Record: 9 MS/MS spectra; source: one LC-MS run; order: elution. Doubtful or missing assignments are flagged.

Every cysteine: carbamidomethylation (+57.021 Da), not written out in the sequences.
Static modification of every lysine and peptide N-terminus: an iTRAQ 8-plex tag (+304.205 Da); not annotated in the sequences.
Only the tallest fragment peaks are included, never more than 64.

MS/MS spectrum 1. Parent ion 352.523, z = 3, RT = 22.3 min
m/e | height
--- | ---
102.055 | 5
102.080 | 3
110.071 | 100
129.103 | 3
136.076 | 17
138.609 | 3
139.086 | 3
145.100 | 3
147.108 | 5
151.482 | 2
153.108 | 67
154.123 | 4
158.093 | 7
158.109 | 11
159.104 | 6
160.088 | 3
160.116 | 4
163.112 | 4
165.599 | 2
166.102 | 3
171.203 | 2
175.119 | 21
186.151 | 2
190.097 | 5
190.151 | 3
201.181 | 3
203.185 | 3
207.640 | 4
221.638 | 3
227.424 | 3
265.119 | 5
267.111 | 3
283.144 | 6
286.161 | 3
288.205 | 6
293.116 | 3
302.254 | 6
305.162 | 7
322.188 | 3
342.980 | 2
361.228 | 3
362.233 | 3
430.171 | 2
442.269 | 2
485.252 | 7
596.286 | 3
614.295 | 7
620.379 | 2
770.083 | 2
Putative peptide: unidentified

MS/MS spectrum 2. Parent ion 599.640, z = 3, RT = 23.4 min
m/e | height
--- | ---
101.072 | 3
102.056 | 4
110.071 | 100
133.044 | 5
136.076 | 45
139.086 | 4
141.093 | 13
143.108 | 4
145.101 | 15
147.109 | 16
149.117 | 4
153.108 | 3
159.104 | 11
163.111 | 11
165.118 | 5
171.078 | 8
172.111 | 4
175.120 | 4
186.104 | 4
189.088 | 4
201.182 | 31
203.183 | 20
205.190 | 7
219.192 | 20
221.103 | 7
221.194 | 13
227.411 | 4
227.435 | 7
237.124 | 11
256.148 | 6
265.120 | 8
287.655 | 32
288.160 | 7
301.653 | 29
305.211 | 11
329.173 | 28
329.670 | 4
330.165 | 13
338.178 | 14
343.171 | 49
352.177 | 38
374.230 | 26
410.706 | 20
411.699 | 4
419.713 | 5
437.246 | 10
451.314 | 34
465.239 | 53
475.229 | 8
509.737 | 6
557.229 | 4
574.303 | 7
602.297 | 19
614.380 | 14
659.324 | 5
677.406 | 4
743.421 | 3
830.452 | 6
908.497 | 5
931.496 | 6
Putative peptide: CHTYTSEYK
Confidence in the match: high
Alternatives: none
Modifications: only the fixed ones | Elemental formula: C65[13C]14H121N19[15N]2O24S
Ions assigned:
110.071  Imm-H
465.239  b1
343.171  b3-H2O++
136.076  Imm-Y
352.177  b3++
451.314  y1
301.653  b2++
602.297  b2
614.380  y2
305.211  intact tag
437.246  a1
475.229  b5-H2O++
574.303  a2
931.496  y5
830.452  y4
133.044  Imm-C(cam)
102.056  Imm-E
189.088  internal-TS
743.421  y3

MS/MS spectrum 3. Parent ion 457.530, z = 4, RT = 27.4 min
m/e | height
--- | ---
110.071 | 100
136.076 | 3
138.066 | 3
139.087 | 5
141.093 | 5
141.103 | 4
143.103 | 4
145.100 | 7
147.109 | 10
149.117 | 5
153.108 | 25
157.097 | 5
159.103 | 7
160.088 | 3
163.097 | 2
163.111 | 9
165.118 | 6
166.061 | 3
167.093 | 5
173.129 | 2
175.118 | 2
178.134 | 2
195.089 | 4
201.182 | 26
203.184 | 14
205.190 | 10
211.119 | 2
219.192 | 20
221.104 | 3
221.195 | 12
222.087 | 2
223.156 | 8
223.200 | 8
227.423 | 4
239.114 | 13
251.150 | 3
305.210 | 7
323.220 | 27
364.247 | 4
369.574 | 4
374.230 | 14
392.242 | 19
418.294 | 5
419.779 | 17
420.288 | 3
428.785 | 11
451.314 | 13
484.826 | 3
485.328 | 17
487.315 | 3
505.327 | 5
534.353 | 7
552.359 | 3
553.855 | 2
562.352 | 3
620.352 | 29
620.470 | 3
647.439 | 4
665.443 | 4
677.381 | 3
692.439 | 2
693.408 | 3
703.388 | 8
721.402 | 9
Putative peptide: none found

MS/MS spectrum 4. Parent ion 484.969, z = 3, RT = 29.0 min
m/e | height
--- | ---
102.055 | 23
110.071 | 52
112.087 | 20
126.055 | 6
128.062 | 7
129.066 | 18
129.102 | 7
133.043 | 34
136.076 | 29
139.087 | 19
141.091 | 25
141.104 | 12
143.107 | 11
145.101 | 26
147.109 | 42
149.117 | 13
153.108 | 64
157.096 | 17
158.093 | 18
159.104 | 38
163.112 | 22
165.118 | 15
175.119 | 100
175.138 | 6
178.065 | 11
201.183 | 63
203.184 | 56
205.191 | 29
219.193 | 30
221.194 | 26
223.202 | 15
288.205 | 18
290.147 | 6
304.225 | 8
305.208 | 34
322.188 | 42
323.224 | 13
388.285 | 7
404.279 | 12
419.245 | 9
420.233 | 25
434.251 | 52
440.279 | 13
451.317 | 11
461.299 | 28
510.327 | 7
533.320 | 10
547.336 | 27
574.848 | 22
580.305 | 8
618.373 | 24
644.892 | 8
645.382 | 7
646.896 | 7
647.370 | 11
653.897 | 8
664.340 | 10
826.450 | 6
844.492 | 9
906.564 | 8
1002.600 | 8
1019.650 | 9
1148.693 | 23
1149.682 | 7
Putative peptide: ELALKDR
Confidence in the match: medium
Alternatives: none
Ions assigned:
175.119  y1
434.251  b1
547.336  b2
618.373  b3
102.055  Imm-E
112.087  Imm-R-NH3
158.093  y1-NH3
1019.650  y6
906.564  y5
510.327  y6++
290.147  y2

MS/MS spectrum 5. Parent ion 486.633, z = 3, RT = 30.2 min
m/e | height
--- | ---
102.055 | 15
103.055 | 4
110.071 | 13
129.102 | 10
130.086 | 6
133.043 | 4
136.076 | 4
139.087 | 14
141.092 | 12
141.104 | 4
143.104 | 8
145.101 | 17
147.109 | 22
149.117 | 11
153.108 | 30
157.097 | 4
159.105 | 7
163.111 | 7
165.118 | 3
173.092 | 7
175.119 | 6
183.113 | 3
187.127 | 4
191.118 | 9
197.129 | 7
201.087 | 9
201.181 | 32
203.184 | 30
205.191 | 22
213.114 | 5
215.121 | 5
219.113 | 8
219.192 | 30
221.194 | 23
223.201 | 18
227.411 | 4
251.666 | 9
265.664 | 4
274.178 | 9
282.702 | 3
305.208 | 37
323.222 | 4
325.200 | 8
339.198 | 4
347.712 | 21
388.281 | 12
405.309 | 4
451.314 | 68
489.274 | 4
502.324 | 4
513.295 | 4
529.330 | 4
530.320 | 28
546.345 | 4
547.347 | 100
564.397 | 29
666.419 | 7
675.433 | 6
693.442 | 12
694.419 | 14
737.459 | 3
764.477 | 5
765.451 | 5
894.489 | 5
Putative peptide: LFEAELK
Confidence in the match: very low
Alternatives: none
Ions assigned:
547.347  b2-H2O
451.314  y1
564.397  y2
102.055  Imm-E
694.419  b3
693.442  y3
666.419  a3
675.433  y3-H2O
764.477  y4
894.489  b5
765.451  b4
282.702  y2++

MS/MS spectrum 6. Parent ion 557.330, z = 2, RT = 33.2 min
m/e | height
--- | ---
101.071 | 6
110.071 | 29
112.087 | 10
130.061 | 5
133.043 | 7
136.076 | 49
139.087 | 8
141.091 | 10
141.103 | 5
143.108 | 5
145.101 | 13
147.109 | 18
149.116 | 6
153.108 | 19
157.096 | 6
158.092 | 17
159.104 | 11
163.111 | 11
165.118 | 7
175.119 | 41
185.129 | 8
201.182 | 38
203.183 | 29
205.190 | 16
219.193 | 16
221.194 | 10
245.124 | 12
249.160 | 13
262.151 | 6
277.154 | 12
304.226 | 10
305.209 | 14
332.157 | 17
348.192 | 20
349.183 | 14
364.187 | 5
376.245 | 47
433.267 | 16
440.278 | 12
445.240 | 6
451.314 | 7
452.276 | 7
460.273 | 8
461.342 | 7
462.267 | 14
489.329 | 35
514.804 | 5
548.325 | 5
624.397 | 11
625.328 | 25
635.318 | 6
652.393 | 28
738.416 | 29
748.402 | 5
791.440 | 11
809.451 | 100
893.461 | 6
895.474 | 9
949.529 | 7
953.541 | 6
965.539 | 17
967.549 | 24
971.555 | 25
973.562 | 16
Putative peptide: ALYISSR
Confidence in the match: fairly high
Alternatives: none
Modifications: only the fixed ones | Elemental formula: C43[13C]7H84N13[15N]O14
Ions assigned:
136.076  Imm-Y
376.245  b1
175.119  y1
489.329  b2
738.416  y6
652.393  b3
625.328  y5
332.157  y3-NH3
158.092  y1-NH3
462.267  y4
349.183  y3
245.124  y2-NH3
624.397  a3
112.087  Imm-R-NH3
461.342  a2
262.151  y2
445.240  y4-NH3
548.325  prec-H2O++
364.187  internal-YIS

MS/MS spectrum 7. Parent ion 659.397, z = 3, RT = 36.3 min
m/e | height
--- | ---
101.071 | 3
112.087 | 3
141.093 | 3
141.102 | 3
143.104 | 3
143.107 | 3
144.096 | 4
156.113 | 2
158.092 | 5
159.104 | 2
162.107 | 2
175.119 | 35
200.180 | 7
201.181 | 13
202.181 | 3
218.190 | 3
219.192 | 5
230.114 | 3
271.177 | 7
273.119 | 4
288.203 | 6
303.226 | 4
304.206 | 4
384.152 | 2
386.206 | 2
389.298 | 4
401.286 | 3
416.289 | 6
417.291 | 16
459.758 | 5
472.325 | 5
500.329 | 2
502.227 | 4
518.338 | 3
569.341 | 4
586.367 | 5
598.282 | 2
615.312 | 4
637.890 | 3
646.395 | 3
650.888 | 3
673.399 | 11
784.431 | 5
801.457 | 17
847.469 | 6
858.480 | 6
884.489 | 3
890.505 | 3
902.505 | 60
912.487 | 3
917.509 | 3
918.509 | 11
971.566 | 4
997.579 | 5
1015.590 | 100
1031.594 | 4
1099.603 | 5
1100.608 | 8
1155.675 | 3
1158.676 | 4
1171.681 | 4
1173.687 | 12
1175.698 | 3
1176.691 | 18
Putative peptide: unassigned

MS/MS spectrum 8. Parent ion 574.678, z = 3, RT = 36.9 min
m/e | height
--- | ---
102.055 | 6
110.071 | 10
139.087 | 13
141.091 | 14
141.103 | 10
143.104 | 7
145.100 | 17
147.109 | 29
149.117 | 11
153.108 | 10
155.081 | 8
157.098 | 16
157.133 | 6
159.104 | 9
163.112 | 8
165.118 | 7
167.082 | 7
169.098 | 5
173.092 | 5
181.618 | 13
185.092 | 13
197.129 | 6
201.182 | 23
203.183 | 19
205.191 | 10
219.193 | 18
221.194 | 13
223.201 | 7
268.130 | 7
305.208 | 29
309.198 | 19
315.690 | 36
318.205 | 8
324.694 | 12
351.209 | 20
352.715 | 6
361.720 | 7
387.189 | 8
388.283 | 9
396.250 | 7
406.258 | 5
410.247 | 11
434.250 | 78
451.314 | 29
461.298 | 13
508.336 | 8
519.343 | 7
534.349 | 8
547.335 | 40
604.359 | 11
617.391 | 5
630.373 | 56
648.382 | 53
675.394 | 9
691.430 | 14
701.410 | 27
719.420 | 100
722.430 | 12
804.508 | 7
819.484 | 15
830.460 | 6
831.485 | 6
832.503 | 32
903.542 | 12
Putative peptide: not identified

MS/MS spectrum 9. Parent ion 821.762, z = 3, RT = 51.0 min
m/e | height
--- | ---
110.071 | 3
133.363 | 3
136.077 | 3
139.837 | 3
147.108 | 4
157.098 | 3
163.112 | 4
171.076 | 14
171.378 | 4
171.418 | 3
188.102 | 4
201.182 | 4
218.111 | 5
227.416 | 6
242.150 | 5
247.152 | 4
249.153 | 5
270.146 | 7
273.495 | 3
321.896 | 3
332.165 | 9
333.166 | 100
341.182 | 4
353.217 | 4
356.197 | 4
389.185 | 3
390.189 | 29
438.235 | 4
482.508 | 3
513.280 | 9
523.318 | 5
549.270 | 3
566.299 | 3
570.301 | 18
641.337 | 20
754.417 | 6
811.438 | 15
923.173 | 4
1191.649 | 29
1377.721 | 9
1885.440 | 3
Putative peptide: no confident match

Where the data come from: Taxon: Capra hircus. The study compares ovarian protein abundance between prepubertal and pubertal goats of an indigenous breed to find proteins linked to puberty onset. Left ovaries from three prepubertal and three pubertal goats were labelled with iTRAQ, pooled and analysed together by LC-MS/MS. Sample details: strain: Anhui white goat; material: ovary; itraq mix: prepubertal and pubertal ovaries. Digestion was done with trypsin. The instrument used was Q Exactive HF.